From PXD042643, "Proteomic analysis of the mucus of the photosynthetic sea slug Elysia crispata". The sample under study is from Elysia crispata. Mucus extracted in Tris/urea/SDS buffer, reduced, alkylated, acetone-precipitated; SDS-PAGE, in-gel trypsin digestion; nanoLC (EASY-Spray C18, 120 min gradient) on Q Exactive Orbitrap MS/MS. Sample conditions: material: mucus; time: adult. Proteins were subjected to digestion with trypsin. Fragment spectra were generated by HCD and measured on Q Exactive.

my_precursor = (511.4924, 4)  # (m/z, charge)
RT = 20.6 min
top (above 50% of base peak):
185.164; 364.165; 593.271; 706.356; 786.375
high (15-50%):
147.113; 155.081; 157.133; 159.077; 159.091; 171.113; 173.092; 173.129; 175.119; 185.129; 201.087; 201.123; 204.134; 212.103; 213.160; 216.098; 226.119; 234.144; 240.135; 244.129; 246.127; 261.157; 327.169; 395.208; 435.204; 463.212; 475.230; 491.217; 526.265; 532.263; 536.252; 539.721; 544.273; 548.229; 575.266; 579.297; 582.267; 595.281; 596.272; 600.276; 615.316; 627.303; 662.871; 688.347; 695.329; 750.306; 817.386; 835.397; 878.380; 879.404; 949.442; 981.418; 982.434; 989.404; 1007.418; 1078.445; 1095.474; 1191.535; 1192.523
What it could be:
- TGVHHYDGNNIELGTAC[Carbamidomethyl]GK | highly likely, 90%
Modified residues: carbamidomethylation on C17
Calculated mass: 2041.9276 Da
Precursor error: +6.3 ppm
Bonds covered: 14 of 18
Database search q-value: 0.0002
Order not shown by the fragments: T1-G2, V3-H4, D7-N9
Fragment annotation: [(593.271, "y6"), (364.165, "y3"), (706.356, "y7"), (548.229, "b10++"), (491.217, "b9++"), (435.204, "y4"), (147.113, "y1"), (981.418, "b9"), (835.397, "y8"), (575.266, "y6-H2O"), (204.134, "y2"), (817.386, "y8-H2O"), (155.081, "int. TA-H2O"), (532.263, "b5"), (173.092, "int. TA"), (1095.474, "b10"), (159.077, "b2"), (688.347, "y7-H2O"), (536.252, "y5"), (539.721, "b10-NH3++"), (240.135, "b3-H2O"), (695.329, "b6"), (1078.445, "b10-NH3"), (171.113, "int. LG"), (395.208, "b4")]